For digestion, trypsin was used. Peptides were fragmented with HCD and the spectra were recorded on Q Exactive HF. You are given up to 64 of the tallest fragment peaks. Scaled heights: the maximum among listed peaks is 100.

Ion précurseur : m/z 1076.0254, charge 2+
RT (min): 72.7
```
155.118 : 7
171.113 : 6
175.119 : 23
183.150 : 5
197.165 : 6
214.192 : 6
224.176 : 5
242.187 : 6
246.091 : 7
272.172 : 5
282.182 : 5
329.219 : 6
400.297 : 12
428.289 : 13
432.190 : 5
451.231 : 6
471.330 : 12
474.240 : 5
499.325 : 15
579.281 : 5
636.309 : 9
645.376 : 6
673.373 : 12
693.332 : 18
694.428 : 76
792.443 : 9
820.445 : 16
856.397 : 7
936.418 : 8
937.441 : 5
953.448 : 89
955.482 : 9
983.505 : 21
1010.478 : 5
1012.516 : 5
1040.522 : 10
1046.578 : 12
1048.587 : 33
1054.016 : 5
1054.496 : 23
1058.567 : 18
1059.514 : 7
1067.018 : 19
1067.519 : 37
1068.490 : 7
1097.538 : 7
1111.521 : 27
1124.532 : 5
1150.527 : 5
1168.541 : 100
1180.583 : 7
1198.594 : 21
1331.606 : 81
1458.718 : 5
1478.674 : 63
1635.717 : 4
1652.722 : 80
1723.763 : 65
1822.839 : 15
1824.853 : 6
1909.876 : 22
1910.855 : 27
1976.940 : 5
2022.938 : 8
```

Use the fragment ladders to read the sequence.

The precursor's neutral mass is 2150.036 Da, given m/z 1076.0254 and charge 2+.

y series, read from the C-terminus, beginning at water plus a proton (19.018):
y1 175.119: +156.101 = R
y3 451.231: +276.112 = a gap (could be E + F, in either order)
y5 636.309: +185.078 = a gap (could be A + N, or G + Q, in either order)
y6 693.332: +57.023 = G
y7 856.397: +163.065 = Y
y8 953.448: +97.051 = P
y9 1054.496: +101.048 = T
y10 1111.521: +57.025 = G
y11 1168.541: +57.020 = G
y12 1331.606: +163.065 = Y
y13 1478.674: +147.068 = F
y? 1652.722: +174.048 = a gap consistent with S + S
y? 1723.763: +71.041 = A
y? 1822.839: +99.076 = V
y? 1909.876: +87.037 = S
Mass difference, last y ion to MH+: 241.17 = a gap (could be K + L/I, in either order)

Beginning at a proton (1.007), read the b ions from the N-terminus:
b2 242.187: +241.180 = a gap (could be K + L/I, in either order)
b3 329.219: +87.032 = S
b4 428.289: +99.070 = V
b5 499.325: +71.036 = A
b? 673.373: +174.048 = a gap consistent with S + S
b? 820.445: +147.072 = F
b? 983.505: +163.060 = Y
b? 1040.522: +57.017 = G
b? 1097.538: +57.016 = G
b? 1198.594: +101.056 = T
b? 1458.718: +260.124 = a gap (could be L/I + M(+15.99), or P + Y, in either order)
b? 1976.940: +518.222 = residues not identified by this step
Delta (MH+ - H2O - last b): 156.09 = R

What the steps support is [gap 241.180]SVA[gap 174.048]FYGGTPYG[gap 185.078][gap 276.112]R; they leave the rest open.

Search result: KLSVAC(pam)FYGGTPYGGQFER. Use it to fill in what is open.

Gap 241.180 -> KL (241.179)
Gap 174.048 -> C(pam) (174.046)
Gap 185.078 -> GQ (185.080)
Gap 276.112 -> FE (276.111)
Total: 2150.026 Da calculated, 2150.036 Da from the precursor.

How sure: fairly confident
Ions assigned: y11 = 1168.541, y8 = 953.448, y12 = 1331.606, y14 = 1652.722, y15 = 1723.763, y13 = 1478.674, parent-NH3^2 = 1067.519, y10 = 1111.521, y1 = 175.119, y9 = 1054.496, y17 = 1909.876, b8 = 983.505, b11 = 1198.594, parent-H2O^2 = 1067.018, y6 = 693.332, b7 = 820.445, b5 = 499.325, y16 = 1822.839, b4 = 428.289, b6 = 673.373, a5 = 471.330, b9 = 1040.522, a7 = 792.443, y5 = 636.309, y8-NH3 = 936.418, y18 = 2022.938, b11-H2O = 1180.583, AC(pam) internal = 246.091, b10 = 1097.538, y7 = 856.397, VA internal = 171.113, y3 = 451.231, b3 = 329.219, b2 = 242.187, a6 = 645.376, a2 = 214.192, SVAC(pam) internal = 432.190, b13 = 1458.718, y11-H2O = 1150.527, b18 = 1976.940, b2-H2O = 224.176